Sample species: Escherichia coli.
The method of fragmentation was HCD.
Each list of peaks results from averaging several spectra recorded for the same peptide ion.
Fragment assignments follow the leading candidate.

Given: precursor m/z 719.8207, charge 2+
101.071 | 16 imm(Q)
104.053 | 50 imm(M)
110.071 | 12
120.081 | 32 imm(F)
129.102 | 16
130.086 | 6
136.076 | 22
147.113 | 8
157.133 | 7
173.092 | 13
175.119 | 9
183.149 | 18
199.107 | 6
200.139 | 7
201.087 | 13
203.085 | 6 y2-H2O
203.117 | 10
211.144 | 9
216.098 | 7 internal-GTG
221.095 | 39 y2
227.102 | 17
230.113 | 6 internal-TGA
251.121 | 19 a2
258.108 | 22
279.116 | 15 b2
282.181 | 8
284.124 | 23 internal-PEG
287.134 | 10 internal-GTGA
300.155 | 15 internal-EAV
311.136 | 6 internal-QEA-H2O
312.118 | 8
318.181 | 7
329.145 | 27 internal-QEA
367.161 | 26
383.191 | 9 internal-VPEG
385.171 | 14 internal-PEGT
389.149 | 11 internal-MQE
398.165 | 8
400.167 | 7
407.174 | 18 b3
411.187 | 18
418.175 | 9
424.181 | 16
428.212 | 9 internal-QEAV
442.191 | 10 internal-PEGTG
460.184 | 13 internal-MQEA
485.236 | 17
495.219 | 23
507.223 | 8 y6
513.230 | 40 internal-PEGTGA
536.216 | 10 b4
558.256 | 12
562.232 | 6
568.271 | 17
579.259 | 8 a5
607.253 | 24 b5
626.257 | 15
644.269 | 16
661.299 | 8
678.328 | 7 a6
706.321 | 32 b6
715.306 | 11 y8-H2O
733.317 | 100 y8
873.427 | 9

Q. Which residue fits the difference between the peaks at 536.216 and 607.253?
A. Measured gap 71.037 versus residue mass 71.037: a match to alanine (A).

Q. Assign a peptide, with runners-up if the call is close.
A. FMQEAVPEGTGAMA, 99%

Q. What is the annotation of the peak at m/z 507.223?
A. For m/z 507.223, the assignment is y6: the last 6 residues (GTGAMA), charge 1+.

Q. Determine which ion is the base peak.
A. The peak at m/z 733.317 belongs to y8, i.e. the last 8 residues (PEGTGAMA), charge 1+.

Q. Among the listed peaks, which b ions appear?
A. b2, b3, b4, b5 and b6.

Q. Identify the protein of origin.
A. Malonyl CoA-acyl carrier protein transacylase (fabD, P0AAI9), residues 120 to 133.